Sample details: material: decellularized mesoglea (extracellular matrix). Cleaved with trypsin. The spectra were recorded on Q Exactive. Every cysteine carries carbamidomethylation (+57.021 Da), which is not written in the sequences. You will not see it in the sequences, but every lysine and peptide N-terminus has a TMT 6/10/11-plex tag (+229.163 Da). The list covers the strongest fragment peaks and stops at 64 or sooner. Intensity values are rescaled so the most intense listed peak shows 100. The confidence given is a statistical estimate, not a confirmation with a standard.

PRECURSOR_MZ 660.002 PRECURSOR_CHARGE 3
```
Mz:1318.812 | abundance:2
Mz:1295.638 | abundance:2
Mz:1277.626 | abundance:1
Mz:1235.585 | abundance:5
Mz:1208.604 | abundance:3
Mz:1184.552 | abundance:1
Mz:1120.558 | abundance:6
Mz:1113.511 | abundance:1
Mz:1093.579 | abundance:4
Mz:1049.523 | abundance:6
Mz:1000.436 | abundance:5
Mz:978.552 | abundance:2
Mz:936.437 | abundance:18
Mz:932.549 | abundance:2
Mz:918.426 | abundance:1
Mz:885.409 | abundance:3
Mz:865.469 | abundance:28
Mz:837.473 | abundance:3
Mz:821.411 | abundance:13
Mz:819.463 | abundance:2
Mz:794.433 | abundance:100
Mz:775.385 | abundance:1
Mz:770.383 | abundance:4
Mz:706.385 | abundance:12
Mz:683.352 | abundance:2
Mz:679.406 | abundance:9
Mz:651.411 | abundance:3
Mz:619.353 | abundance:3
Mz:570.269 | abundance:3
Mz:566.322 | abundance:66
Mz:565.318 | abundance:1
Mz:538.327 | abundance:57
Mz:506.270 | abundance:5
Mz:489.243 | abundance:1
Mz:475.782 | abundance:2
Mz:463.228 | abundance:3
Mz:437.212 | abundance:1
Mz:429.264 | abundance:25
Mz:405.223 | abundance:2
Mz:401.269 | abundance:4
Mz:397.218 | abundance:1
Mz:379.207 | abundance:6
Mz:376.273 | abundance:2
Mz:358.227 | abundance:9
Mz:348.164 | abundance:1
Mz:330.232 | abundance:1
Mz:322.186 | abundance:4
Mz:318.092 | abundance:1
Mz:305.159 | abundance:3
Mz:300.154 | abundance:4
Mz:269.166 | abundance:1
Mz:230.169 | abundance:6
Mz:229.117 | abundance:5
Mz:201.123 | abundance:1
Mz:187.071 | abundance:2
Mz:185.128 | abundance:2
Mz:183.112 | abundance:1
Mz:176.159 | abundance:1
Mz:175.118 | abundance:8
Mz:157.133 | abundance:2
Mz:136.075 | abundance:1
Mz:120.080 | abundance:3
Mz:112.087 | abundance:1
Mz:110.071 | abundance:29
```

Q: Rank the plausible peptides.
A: QAHLDALDDSLTM(ox)FR, probability 0.99

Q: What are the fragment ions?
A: [(794.433, "b5+"), (566.322, "b3+"), (538.327, "a3+"), (110.071, "immonium H"), (865.469, "b6+"), (429.264, "b2+"), (936.437, "y8-CH4SO+"), (821.411, "y7-CH4SO+"), (706.385, "y6-CH4SO+"), (679.406, "b4+"), (358.227, "b1+"), (175.118, "y1+"), (1120.558, "y10-CH4SO+"), (1049.523, "y9-CH4SO+"), (230.169, "whole tag"), (506.270, "y4-CH4SO+"), (229.117, "LD internal"), (1235.585, "y11-CH4SO+"), (1000.436, "y8+"), (300.154, "LDA internal"), (770.383, "y6+"), (401.269, "a2+"), (1093.579, "b8+"), (322.186, "y2+"), (1208.604, "b9+"), (651.411, "a4+"), (570.269, "y4+"), (619.353, "y5-CH4SO+"), (837.473, "a6+"), (120.080, "immonium F"), (885.409, "y7+"), (305.159, "y2-NH3+"), (157.133, "AL-CO internal"), (1295.638, "b10+"), (405.223, "y3-CH4SO+"), (978.552, "b7+"), (683.352, "y5+"), (187.071, "DA internal"), (185.128, "AL internal"), (1277.626, "b10-H2O+"), (201.123, "SL internal"), (1113.511, "y9+"), (112.087, "immonium R-NH3"), (318.092, "DDS internal"), (183.112, "SL-H2O internal"), (1184.552, "y10+"), (437.212, "AHLD internal"), (330.232, "a1+")]

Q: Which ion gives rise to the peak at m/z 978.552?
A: That peak, m/z 978.552, is b7+: the first 7 residues (QAHLDAL), charge 1+.

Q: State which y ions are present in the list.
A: y1, y2, y4, y5, y6, y7, y8, y9 and y10.

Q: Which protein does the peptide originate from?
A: Guanylate-binding protein (NEMVEDRAFT_v1g200212, A7RPM0), residues 259 to 273.

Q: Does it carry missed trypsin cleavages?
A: It has none.